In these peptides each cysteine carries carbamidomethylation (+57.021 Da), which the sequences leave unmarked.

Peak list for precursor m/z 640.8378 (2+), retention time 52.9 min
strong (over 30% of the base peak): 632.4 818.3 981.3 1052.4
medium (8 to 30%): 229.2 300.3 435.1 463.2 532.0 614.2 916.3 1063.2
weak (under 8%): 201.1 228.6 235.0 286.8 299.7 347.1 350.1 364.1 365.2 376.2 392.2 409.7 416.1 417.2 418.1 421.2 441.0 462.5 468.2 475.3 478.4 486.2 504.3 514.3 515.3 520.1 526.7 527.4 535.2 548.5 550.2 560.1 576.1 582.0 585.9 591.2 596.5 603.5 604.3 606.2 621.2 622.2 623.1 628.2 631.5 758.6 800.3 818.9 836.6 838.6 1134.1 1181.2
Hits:
1. VEAYWPGLFAK, 0.99
Monoisotopic mass: 1279.6601 Da; Precursor error: +0.7 ppm; Matched intensity: 64%; Bonds covered: 7 of 10; Measured neutral mass: 1279.661 Da
Annotation:
1052.4: y9
818.3: y7
981.3: y8
229.2: b2
463.2: b4
435.1: a4
916.3: b8
300.3: b3
614.2: y6-H2O
1063.2: b9
621.2: a5
365.2: y3
526.7: y9++
535.2: y5
478.4: y4

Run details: The sample was taken from Oryza sativa. Experimental condition: material: undifferentiated cultured cells; extract: tryptic digest; fraction: SCX flow-through. Protease used: trypsin. Spectra were acquired by CID fragmentation; the instrument was LTQ Orbitrap. Fragment tolerance: 0.5 m/z.